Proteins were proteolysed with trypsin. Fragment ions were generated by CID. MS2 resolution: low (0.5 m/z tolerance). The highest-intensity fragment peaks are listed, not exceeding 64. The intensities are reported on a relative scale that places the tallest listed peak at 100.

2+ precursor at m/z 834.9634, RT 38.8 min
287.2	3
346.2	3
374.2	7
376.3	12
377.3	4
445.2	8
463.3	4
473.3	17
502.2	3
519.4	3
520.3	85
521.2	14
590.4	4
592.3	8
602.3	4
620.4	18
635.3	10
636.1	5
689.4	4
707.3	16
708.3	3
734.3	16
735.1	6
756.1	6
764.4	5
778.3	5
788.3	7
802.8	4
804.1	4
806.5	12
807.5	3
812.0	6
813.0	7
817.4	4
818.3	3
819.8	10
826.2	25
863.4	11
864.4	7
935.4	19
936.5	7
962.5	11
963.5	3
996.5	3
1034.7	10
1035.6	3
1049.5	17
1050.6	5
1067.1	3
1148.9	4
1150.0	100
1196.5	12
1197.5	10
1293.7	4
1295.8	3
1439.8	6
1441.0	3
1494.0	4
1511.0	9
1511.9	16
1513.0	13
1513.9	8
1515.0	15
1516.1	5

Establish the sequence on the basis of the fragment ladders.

Precursor m/z 834.9634 at 2+ works out to 1667.912 Da neutral mass.

y series, reading in from the C-terminus, initial value water plus a proton (19.018):
y1 376.3: +357.3 = K(+229.16)
y2 463.3: +87.0 = S
y3 520.3: +57.0 = G
y4 635.3: +115.0 = D
y5 734.3: +99.0 = V
y6 863.4: +129.1 = E
y7 962.5: +99.1 = V
y8 1049.5: +87.0 = S
y9 1196.5: +147.0 = F
y10 1295.8: +99.3 = V
Step from the final y ion to the whole peptide (MH+): 373.1 = a mass that would fit G + S, after taking off the terminal +229.16

From a start of one proton (1.007), the b ions read from the N-terminal end:
b1 287.2: +286.2 = G with the terminal +229.16
b2 374.2: +87.0 = S
b3 473.3: +99.1 = V
b4 620.4: +147.1 = F
b5 707.3: +86.9 = S
b6 806.5: +99.2 = V
b7 935.4: +128.9 = E
b8 1034.7: +99.3 = V
b? 1293.7: +259.0 = a mass that would fit C(+57.02) + V, or M + Q
Difference between MH+ less water and the last b ion: 357.2 = K(+229.16)

Matched peptide: (tmt)-GSVFSVEVDGSK(tmt). Calculated mass: 1667.914 Da.

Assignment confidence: almost certain, 99%
Fragment matches:
- 287.2: b1
- 346.2: a2
- 374.2: b2
- 376.3: y1
- 377.3: y1 iso1
- 463.3: y2
- 473.3: b3
- 502.2: y3-H2O
- 520.3: y3
- 521.2: y3 iso1
- 592.3: a4
- 602.3: b4-H2O
- 620.4: b4
- 635.3: y4
- 636.1: y4 iso1
- 689.4: b5-H2O
- 707.3: b5
- 708.3: b5 iso1
- 734.3: y5
- 788.3: b6-H2O
- 806.5: b6
- 807.5: b6 iso1
- 826.2: precursor-H2O++
- 863.4: y6
- 864.4: y6 iso1
- 935.4: b7
- 936.5: b7 iso1
- 962.5: y7
- 963.5: y7 iso1
- 1034.7: b8
- 1035.6: b8 iso1
- 1049.5: y8
- 1050.6: y8 iso1
- 1196.5: y9
- 1197.5: y9 iso1
- 1293.7: b11
- 1295.8: y10